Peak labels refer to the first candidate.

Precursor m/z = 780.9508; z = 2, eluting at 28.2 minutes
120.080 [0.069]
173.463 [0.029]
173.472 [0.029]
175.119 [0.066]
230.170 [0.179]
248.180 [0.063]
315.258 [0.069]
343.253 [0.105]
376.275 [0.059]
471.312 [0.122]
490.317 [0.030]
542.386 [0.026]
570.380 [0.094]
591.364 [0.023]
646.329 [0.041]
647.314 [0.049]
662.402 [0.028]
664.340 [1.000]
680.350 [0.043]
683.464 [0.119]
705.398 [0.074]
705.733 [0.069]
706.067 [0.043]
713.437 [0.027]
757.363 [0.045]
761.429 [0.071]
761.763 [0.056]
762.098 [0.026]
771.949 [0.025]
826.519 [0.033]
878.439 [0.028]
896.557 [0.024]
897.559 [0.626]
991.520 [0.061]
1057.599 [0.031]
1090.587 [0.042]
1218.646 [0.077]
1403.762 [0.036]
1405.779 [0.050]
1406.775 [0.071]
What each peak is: y6 at 664.340, b6 at 897.559, intact tag at 230.170, b2 at 471.312, b4 at 683.464, b1 at 343.253, b3 at 570.380, y11 at 1218.646, Imm-F at 120.080, a1 at 315.258, y1 at 175.119, y9 at 991.520, y6-NH3 at 647.314, y10 at 1090.587, y6-H2O at 646.329, y8 at 878.439, a3 at 542.386, precursor-H2O²⁺ at 771.949
Likeliest peptide: (tmt)-IQVLVDPSGTFR
Est. probability: 99%
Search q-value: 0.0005
From protein: Poly [ADP-ribose] polymerase (CTHT_0050720, G0SD40)
Protein positions: 258-269
Organism: Chaetomium thermophilum
Precursor neutral mass: 1559.887 Da

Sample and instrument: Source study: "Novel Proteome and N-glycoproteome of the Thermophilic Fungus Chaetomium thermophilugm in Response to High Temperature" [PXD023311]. Sample source (organism): Thermochaetoides thermophila. Conditions of this sample: strain: CGMCC 3.17990; material: mycelium; medium: CCM medium; time: 3 days growth; temperature: 30, 50 and 55 °C mixed in one TMT set; fraction: 6. Proteins were cut into peptides with trypsin. Fragmentation was carried out by HCD, with Q Exactive Plus as the instrument.